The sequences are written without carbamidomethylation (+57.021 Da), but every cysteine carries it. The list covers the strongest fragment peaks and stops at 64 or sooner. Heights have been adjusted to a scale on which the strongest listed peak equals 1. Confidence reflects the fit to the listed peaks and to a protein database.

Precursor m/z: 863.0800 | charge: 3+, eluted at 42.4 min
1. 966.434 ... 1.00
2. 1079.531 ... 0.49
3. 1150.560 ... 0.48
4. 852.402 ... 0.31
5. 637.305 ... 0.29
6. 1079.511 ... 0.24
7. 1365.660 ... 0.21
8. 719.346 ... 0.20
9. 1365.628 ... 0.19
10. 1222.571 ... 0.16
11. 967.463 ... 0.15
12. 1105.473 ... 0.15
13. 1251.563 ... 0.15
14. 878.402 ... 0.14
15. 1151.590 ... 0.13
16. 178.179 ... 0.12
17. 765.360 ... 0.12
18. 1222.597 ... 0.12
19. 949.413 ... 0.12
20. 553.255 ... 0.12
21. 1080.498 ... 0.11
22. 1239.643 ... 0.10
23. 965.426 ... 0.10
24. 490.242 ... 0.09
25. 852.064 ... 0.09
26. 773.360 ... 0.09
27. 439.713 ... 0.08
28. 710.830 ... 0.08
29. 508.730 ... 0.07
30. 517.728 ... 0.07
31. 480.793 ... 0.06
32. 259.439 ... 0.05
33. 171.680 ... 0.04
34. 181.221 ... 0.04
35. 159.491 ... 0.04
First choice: NQHVQEAASSAVNTAINSQFNNSR
Confidence: probable
PTMs: none
Chemical formula: C105H167N37O40
Precursor error: +0.4 ppm
Cleavages seen: 10 of 23
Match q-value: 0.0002
Species: Drosophila melanogaster
Observed mass: 2586.218 Da
Matched peaks: {"b8^2": 439.713, "y4": 490.242, "b10-H2O^2": 517.728, "b11-H2O^2": 553.255, "y5": 637.305, "b14-NH3^2": 710.830, "b14^2": 719.346, "y6": 765.360, "y7": 852.402, "b8": 878.402, "y8-NH3": 949.413, "b9": 965.426, "y8": 966.434, "b19-NH3^2": 967.463, "y9": 1079.531, "y10": 1150.560, "b12": 1222.571, "y12": 1365.660}

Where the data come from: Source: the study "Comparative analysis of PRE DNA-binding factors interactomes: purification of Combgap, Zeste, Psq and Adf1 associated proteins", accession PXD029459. The sample comes from Drosophila melanogaster. The sample: strain: S2 cells; material: nuclear extract; extract: immunoprecipitation eluate. Proteins were proteolysed with trypsin. Recorded on Orbitrap Fusion Lumos.